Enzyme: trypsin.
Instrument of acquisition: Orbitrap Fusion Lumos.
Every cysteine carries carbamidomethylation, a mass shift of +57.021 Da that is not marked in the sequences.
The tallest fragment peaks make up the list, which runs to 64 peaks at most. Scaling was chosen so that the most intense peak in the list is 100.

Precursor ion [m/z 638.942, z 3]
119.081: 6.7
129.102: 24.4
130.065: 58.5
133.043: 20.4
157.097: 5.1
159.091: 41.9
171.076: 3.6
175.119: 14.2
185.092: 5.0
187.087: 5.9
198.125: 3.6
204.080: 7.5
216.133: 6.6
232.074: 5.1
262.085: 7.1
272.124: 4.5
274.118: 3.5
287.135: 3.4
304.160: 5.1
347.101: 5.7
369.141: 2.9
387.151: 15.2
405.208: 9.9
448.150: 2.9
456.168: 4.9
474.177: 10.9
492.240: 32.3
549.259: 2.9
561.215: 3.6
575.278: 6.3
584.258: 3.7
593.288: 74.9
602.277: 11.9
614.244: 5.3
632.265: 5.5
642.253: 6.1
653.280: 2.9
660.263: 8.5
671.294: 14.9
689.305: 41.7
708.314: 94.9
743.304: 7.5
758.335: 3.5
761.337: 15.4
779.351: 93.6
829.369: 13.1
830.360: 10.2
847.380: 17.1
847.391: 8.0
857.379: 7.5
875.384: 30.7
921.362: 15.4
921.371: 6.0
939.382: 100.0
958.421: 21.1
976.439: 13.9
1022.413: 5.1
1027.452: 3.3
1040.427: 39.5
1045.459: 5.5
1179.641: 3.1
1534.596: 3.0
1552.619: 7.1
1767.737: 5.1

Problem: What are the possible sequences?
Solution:
1) KSPSSDSWTCADTSTER 99%

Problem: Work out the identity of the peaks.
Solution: 175.119 (y1), 304.160 (y2), 405.208 (y3), 492.240 (y4), 593.288 (y5), 708.314 (y6), 779.351 (y7), 939.382 (y8), 1040.427 (y9), 216.133 (b2), 157.097 (b3++), 602.277 (b6), 689.305 (b7), 875.384 (b8), 976.439 (b9), 287.135 (y2-NH3), 575.278 (y5-H2O), 761.337 (y7-H2O), 921.371 (y8-H2O), 1022.413 (y9-H2O), 198.125 (b2-H2O), 671.294 (b7-H2O), 857.379 (b8-H2O), 958.421 (b9-H2O), 847.391 (a8), 185.092 (int(SP)), 204.080 (int(CA-CO)), 232.074 (int(CA)), 262.085 (int(TC)), 272.124 (int(SPS)), 274.118 (int(SW)), 347.101 (int(CAD)), 387.151 (int(PSSD)), 448.150 (int(TCAD)), 660.263 (int(PSSDSW)), 133.043 (imm(C(cam))), 159.091 (imm(W))

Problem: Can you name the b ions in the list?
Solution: b2, b3, b6, b7, b8 and b9.